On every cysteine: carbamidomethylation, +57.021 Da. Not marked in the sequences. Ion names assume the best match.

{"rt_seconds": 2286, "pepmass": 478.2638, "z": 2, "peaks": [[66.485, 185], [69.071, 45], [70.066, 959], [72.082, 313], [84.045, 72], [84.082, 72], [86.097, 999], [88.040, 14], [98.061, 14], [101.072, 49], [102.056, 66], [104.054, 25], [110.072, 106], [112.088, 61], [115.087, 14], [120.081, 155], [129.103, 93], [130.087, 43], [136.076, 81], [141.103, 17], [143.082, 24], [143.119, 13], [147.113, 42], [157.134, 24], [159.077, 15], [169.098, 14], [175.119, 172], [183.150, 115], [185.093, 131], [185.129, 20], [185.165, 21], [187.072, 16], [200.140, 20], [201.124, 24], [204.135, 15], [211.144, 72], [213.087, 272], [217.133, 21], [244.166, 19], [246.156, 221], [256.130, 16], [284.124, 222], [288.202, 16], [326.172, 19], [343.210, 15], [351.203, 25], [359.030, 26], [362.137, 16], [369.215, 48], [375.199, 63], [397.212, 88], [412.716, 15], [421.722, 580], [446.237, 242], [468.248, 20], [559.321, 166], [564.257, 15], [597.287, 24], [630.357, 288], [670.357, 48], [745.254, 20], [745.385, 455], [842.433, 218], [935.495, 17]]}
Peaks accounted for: Imm-P at 70.066 | Imm-E-H2O at 84.045 | Imm-L/I at 86.097 | Imm-D at 88.040 | Imm-E at 102.056 | Imm-R-NH3 at 112.088 | int. AL-CO at 157.134 | int. DA-CO at 159.077 | y1 at 175.119 | a2 at 183.150 | int. PD-CO at 185.093 | int. AL at 185.129 | int. DA at 187.072 | b2 at 211.144 | int. PD at 213.087 | y2 at 246.156 | int. PDA at 284.124 | b3 at 326.172 | a4 at 369.215 | y3 at 375.199 | b4 at 397.212 | y8-H2O++ at 412.716 | y8++ at 421.722 | y4 at 446.237 | int. PDALA at 468.248 | y5 at 559.321 | int. PDALAE at 597.287 | y6 at 630.357 | y7 at 745.385 | y8 at 842.433
Candidates, best first:
1) IPDALAEAR, probability 0.99
Modified residues: none
Monoisotopic mass: 954.5134 Da
Error: -0.4 ppm
Intensity explained: 78%
Bond coverage: 8 of 8
Protein: Ubiquinone/menaquinone biosynthesis C-methyltransferase UbiE (ubiE, A1BAN1)
Residues: 148-156
Organism: Paracoccus denitrificans
Precursor neutral mass: 954.513 Da

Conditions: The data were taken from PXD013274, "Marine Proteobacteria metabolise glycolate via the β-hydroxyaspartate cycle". This one is from Paracoccus denitrificans PD1222. Sample details: strain: PD1222; material: cells; time: mid-exponential phase; extract: SDS lysate, tryptic peptides (SP3). Proteolysis was carried out with trypsin. Spectra from Q Exactive.